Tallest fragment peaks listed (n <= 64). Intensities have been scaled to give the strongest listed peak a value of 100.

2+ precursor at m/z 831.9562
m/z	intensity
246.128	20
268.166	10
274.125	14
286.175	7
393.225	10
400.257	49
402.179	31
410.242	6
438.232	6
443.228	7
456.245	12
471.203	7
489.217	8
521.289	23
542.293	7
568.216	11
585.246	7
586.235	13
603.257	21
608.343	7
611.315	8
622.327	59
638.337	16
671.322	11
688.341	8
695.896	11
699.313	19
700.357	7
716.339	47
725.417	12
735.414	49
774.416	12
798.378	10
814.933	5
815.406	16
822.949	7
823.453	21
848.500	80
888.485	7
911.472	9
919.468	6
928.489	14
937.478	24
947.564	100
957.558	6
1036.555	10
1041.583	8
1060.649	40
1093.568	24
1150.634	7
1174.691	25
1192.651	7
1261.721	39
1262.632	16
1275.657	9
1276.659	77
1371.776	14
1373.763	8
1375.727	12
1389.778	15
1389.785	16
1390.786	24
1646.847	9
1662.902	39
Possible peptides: {"C[+71.0371]VQSNIVLLTQAFR": "secure"}
PTMs: propionamide on C1
Molecular formula: C73H123N21O21S
Precursor error: +3.3 ppm
Bond coverage: 10 of 13
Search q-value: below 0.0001
Protein match: Glutaminase kidney isoform, mitochondrial (GLS, O94925)
Precursor neutral mass: 1661.898 Da
Order not shown by the fragments: C1-V2, A12-R14
Fragment annotation: 246.128 -> a2; 274.125 -> b2; 393.225 -> y3; 402.179 -> b3; 471.203 -> b4-H2O; 489.217 -> b4; 521.289 -> y4; 585.246 -> b5-H2O; 586.235 -> b5-NH3; 603.257 -> b5; 622.327 -> y5; 688.341 -> a6; 699.313 -> b6-NH3; 716.339 -> b6; 735.414 -> y6; 798.378 -> b7-NH3; 815.406 -> b7; 822.949 -> precursor-H2O++; 823.453 -> precursor-NH3++; 848.500 -> y7; 911.472 -> b8-NH3; 928.489 -> b8; 947.564 -> y8; 1041.583 -> b9; 1060.649 -> y9; 1174.691 -> y10; 1261.721 -> y11; 1371.776 -> y12-H2O; 1389.785 -> y12; 1390.786 -> y12 iso1; 1662.902 -> precursor

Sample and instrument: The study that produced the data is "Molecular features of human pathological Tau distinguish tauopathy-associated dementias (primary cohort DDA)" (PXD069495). Species of origin: Homo sapiens. The protease here was trypsin. Instrument | timsTOF Pro.